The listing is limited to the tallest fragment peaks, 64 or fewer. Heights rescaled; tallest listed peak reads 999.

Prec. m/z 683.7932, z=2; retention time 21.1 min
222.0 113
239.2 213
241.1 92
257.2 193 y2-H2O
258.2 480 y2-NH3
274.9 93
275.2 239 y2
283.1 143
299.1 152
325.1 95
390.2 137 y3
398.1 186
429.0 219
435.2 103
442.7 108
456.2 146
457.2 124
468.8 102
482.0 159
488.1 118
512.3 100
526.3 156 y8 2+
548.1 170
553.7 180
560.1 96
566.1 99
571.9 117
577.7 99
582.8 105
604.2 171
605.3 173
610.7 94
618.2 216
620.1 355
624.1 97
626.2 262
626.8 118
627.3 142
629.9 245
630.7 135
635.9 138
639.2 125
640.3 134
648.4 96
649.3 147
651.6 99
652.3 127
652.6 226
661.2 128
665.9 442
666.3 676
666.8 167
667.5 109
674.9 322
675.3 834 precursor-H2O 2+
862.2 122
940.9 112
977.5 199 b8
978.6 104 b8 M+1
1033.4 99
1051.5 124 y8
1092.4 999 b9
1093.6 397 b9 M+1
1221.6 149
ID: DAENFREDDQK, secure, 99%
Chemical formula: C55H83N17O24 | Mass error: -5.7 ppm | Share of listed intensity explained: 31% | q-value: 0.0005 | From protein: Heat shock protein 70 (AB1Y20_019117, A0AB34JRJ2) | Protein positions: 531-541 | Taxon: Prymnesium parvum | Observed mass: 1365.572 Da | Order taken from the database: D1-E3, N4-D8, Q10-K11

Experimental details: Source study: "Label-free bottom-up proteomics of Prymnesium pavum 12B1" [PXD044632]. Material from Prymnesium parvum was analysed. Recorded for this sample: strain: 12B1; material: lyophilized cell pellet; extract: tryptic peptides (urea/SDS lysate). Protease: trypsin. Instrument: Orbitrap Fusion; fragmentation: CID. Fragment tolerance: 0.5 m/z.